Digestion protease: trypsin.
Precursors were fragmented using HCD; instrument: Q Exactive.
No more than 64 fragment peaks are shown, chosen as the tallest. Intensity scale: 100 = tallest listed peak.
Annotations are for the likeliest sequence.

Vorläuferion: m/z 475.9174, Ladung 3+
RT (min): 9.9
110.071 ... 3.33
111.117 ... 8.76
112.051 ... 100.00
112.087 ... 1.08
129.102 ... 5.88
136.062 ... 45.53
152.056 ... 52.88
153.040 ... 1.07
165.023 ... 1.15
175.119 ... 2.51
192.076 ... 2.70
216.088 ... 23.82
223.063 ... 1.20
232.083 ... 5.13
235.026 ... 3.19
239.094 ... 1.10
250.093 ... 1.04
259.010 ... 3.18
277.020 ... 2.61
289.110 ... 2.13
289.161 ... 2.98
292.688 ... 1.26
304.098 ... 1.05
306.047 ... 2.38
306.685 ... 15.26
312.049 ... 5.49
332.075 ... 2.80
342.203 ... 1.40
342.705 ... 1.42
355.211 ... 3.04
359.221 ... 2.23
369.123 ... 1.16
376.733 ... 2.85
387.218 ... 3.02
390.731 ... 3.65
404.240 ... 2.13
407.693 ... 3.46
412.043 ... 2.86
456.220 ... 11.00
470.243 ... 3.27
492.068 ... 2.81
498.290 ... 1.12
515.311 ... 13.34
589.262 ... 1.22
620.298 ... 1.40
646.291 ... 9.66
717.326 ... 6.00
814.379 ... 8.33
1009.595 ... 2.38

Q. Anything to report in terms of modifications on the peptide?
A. No, none.

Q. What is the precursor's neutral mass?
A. 1424.730 Da [(m/z − 1.00728) × 3].

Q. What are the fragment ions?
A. 112.087 immonium R-NH3; 175.119 y_1; 289.161 y_3; 306.685 b_5^2; 355.211 b_6^2; 359.221 a_3; 387.218 b_3; 390.731 b_7^2; 407.693 y_9^2; 456.220 y_10^2; 470.243 parent-NH3^3; 498.290 b_4-NH3; 515.311 b_4; 589.262 y_6; 646.291 y_7; 717.326 y_8; 814.379 y_9

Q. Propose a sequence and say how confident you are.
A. RMVKPPAGGNEGGR, 99%

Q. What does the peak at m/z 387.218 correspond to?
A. The ion b_3 accounts for m/z 387.218: the first 3 residues (RMV), charge 1+.

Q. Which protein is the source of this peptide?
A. Ribosomal RNA large subunit methyltransferase E (rlmE, A0A0H3C8P3), residues 10 to 23.